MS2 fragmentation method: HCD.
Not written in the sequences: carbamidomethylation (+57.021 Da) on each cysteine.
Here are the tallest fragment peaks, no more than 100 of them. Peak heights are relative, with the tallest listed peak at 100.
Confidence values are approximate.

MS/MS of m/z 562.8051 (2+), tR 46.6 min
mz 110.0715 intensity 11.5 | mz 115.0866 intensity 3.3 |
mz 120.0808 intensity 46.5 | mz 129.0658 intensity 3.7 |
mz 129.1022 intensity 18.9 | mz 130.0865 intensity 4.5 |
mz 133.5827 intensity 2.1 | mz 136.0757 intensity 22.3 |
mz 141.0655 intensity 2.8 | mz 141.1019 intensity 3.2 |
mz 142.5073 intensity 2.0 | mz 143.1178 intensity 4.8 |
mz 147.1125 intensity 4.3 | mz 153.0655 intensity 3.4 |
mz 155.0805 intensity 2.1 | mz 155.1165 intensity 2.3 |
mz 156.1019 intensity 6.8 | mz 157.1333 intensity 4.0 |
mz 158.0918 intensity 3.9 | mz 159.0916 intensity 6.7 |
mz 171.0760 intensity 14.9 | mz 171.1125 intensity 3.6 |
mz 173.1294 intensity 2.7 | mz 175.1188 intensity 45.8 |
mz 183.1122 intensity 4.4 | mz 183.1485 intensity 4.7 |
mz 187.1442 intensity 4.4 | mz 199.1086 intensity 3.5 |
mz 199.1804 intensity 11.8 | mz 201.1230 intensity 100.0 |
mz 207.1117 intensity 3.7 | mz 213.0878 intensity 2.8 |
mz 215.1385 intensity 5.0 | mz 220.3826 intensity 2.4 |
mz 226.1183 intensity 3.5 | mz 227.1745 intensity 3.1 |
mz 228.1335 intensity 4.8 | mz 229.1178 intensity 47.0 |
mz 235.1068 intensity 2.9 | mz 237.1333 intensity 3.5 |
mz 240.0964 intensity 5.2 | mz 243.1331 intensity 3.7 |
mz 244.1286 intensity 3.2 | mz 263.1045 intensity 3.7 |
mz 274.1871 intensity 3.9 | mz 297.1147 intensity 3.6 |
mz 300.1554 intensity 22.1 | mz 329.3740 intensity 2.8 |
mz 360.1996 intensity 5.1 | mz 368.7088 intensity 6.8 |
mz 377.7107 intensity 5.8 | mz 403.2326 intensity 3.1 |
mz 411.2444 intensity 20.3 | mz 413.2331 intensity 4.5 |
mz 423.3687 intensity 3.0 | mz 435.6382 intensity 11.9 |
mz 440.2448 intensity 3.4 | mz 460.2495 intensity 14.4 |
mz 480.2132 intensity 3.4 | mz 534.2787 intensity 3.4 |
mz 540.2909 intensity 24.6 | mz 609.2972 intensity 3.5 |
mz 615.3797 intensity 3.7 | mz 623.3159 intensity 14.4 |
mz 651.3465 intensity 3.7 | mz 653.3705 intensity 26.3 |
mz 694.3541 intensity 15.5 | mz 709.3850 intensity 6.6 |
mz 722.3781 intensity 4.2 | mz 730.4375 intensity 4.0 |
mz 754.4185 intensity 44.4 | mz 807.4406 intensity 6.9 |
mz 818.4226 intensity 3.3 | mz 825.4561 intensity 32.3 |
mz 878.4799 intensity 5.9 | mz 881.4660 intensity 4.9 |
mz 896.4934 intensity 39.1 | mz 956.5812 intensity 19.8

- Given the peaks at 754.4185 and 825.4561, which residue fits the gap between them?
  A residue mass of 71.0371, that of alanine (A), matches the observed gap of 71.0376.

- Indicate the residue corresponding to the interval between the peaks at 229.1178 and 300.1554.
  Taking the difference yields 71.0376, in agreement with alanine (A), residue mass 71.0371.

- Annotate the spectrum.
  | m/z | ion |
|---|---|
| 201.1230 | a2 |
| 229.1178 | b2 |
| 175.1188 | y1 |
| 754.4185 | y6 |
| 896.4934 | y8 |
| 825.4561 | y7 |
| 653.3705 | y5 |
| 540.2909 | y4 |
| 300.1554 | b3 |
| 411.2444 | y3 |
| 110.0715 | imm. H |
| 807.4406 | y7-H2O |
| 368.7088 | y6-H2O^2 |
| 878.4799 | y8-H2O |
| 377.7107 | y6^2 |
| 215.1385 | internal TL |
| 413.2331 | y7^2 |
| 187.1442 | internal TL-CO |
| 274.1871 | y2 |
| 158.0918 | y1-NH3 |
| 243.1331 | internal LE |
| 237.1333 | internal HV |
| 226.1183 | internal AAT-H2O |
| 244.1286 | internal AAT |

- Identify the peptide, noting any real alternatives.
  DIAATLEHVR
ID confidence: 99%

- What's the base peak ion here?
  The peak at m/z 201.1230 is a2: the first 2 residues (DI), charge 1+, minus CO.

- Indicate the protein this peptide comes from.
  Receptor-type tyrosine-protein phosphatase-like N (PTPRN, Q16849), residues 937 to 946.

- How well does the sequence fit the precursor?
  The error is -2.6 ppm, given a calculated m/z of 562.8066.